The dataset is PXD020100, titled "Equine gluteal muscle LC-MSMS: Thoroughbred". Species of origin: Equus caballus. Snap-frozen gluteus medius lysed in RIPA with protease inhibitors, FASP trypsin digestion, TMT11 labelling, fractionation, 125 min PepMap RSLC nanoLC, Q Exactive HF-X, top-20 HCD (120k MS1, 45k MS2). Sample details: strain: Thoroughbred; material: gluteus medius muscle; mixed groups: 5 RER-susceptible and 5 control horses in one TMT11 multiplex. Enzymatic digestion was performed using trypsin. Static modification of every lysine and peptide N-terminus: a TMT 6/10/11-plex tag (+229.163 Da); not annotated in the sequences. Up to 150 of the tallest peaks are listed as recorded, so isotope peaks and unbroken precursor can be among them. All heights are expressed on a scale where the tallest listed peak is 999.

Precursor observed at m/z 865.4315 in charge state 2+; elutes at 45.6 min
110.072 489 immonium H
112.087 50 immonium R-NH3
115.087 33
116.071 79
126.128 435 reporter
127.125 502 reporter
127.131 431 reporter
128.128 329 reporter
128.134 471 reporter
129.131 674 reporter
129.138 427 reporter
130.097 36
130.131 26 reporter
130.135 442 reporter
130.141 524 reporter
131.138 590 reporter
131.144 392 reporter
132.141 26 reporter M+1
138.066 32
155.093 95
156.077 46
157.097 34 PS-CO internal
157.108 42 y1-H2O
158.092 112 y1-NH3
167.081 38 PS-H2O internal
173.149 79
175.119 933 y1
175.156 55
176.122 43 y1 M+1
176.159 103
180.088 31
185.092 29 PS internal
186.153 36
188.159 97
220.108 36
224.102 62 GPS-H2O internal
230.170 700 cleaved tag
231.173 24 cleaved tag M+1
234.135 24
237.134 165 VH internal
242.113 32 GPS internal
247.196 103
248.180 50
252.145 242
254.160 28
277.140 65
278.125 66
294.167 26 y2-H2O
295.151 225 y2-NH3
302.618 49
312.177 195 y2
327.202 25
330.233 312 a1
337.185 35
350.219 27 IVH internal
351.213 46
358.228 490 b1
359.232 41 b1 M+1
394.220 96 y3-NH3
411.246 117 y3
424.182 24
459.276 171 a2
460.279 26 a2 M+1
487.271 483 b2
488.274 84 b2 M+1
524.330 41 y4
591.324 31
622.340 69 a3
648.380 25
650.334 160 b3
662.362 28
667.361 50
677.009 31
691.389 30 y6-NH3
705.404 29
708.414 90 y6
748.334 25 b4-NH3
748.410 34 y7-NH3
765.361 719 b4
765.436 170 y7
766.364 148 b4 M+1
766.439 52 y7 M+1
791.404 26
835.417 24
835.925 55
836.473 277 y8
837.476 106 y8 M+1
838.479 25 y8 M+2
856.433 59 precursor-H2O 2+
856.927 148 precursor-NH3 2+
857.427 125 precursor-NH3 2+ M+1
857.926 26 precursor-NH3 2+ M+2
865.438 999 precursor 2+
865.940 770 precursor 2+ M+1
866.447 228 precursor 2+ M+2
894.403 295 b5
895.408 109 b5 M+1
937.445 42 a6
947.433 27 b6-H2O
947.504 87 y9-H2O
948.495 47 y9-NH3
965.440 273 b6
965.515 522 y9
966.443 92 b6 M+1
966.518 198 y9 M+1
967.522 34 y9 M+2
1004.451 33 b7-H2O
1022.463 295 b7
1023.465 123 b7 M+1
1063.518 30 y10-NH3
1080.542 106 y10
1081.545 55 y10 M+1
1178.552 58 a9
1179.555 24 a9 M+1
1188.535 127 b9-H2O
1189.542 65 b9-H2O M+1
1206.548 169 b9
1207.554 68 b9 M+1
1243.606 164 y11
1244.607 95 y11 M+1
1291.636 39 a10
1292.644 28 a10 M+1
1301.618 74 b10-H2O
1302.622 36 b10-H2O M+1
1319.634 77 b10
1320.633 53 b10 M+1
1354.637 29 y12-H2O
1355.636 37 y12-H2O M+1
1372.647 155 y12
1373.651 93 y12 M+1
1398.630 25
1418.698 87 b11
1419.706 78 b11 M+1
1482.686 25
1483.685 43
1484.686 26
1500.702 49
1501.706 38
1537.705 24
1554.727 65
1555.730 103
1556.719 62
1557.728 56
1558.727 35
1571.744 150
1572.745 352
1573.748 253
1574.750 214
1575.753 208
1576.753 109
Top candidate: QEYDEAGPSIVHR [secure]
Molecular formula: C72[13C]4H117N20[15N]O25
Precursor mass error: -8.6 ppm
Observed mass: 1728.848 Da